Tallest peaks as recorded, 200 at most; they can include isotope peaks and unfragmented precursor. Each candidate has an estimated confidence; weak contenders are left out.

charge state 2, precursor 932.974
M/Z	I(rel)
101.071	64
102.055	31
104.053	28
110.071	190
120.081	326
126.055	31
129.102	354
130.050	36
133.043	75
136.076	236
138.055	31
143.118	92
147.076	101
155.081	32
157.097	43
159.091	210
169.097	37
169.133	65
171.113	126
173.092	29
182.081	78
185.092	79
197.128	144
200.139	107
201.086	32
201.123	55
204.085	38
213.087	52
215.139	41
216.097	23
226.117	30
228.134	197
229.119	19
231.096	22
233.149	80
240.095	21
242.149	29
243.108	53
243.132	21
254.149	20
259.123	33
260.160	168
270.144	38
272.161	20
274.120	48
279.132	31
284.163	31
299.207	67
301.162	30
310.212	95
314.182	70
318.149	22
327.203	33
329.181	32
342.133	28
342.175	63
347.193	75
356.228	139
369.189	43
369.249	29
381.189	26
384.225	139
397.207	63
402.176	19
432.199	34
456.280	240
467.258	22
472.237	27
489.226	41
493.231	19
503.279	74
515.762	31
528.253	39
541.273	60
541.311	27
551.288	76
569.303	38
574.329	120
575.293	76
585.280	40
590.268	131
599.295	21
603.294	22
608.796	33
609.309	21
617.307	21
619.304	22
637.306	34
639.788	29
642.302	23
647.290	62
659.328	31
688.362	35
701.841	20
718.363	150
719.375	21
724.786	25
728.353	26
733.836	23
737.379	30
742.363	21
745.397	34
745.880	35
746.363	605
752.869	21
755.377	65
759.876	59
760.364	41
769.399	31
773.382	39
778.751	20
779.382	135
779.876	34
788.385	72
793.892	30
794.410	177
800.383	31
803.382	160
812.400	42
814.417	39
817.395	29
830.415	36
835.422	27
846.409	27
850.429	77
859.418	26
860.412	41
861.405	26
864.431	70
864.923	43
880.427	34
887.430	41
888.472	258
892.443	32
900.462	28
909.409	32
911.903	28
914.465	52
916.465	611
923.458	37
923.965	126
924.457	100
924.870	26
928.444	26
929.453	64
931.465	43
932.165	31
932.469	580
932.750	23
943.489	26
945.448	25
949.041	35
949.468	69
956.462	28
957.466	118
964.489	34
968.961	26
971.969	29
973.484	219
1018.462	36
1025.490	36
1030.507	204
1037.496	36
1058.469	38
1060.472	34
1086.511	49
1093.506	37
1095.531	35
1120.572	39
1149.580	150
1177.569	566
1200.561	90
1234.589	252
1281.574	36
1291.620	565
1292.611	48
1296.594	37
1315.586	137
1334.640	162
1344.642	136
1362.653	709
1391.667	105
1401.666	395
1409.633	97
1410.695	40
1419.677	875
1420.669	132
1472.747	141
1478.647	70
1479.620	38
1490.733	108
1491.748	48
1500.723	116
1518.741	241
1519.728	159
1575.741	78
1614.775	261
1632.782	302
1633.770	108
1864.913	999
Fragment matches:
ion	m/z
y2+	233.15
y4+	347.19
y6+	503.28
y9+	688.36
y10+	835.42
y11+	892.44
y12+	949.47
b3+	301.16
b4+	432.20
b5+	489.23
b6+	590.27
b7+	647.29
b8+	746.36
b9+	803.38
b10+	916.47
b11+	973.48
b12+	1030.51
b12++	515.76
b13+	1177.57
b14+	1234.59
b15+	1291.62
b16+	1362.65
b17+	1419.68
b18+	1518.74
b18++	759.88
b19+	1575.74
b19++	788.39
b20+	1632.78
y1-H2O+	102.06
y2-H2O+	215.14
y3-H2O+	272.16
y4-H2O+	329.18
b8-H2O+	728.35
b11-NH3+	956.46
b14-H2O++	608.80
b15-H2O++	637.31
b16-H2O+	1344.64
b17-H2O+	1401.67
b18-H2O+	1500.72
b19-H2O++	779.38
b20-H2O+	1614.78
b21-H2O++	864.43
a8+	718.36
a10+	888.47
a13+	1149.58
parent-H2O++	923.97
internal GV-CO	129.10
internal GL-CO	143.12
internal GV	157.10
internal GL	171.11
internal GTG	216.10
internal GLG	228.13
internal GGAG	243.11
internal GVGL	327.20
M immonium	104.05
F immonium	120.08
b17+ M+1	1420.67
Putative IDs:
1) RGSMGTGVGLGGFGGAGVGGIT - 0.99
Calculated monoisotopic mass: 1863.9261 Da
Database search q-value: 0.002
Observed mass: 1863.933 Da
Order not shown by the fragments: R1-S3, I21-T22

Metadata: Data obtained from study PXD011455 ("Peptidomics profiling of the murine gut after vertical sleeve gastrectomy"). Organism(s): Mus musculus. Conditions of this sample: extract: 80% acetonitrile supernatant, HLB solid phase extraction, reduced and alkylated peptides. No protease step here; the peptides were measured undigested. Note that the instrument was Q Exactive.